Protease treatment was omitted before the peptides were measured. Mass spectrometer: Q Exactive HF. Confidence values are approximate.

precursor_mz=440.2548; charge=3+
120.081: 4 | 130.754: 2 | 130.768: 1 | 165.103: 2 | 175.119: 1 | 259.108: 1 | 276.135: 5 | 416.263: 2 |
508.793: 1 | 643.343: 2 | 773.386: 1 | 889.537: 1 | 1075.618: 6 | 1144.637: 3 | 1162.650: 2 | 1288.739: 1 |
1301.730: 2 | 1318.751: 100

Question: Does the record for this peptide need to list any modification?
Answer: Negative.

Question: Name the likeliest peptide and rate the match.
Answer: SRWGRFLLQR 99%

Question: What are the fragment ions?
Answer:
  120.08 immonium F
  175.12 y1
  416.26 y3
  508.79 b8++
  643.34 b5
  773.39 b6-NH3
  889.54 y7
  1075.62 y8
  1144.64 b9
  1318.75 precursor

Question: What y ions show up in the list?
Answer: y1, y3, y7 and y8.